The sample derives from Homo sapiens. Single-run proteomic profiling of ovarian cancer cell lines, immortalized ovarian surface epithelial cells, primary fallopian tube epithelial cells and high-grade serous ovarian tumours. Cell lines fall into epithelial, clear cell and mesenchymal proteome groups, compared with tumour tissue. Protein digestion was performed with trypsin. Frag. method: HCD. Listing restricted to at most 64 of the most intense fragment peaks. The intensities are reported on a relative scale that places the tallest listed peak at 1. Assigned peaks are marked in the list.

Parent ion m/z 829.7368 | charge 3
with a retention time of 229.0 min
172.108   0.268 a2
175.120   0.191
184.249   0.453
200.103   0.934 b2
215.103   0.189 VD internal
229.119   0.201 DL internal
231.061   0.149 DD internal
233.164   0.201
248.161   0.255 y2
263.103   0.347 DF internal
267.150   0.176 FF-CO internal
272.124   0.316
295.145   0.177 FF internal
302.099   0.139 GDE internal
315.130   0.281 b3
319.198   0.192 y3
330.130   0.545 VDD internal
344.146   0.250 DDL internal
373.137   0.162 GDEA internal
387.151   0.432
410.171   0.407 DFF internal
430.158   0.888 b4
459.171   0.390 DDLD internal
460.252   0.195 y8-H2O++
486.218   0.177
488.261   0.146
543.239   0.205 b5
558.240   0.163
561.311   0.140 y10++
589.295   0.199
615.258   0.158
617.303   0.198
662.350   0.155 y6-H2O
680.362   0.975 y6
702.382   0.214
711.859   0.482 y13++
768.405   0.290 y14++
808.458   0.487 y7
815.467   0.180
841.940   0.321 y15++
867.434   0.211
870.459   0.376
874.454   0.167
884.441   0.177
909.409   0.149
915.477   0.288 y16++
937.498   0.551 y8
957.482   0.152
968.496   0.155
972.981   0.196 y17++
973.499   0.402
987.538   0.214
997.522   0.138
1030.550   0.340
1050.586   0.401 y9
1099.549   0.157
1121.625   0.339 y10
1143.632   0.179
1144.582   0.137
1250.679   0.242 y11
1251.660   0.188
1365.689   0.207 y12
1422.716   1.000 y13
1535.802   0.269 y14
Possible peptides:
* (+43.01)-GVDDLDFFIGDEAIEKPTYATK 0.99
Molecular formula: C112H167N25O39 | Calculated monoisotopic mass: 2486.1853 Da | Mass error: +1.3 ppm | Matched intensity: 67% | Backbone bonds with an ion: 17 of 21 | Order not shown by the fragments: G1-V2, P17-Y19, T21-K22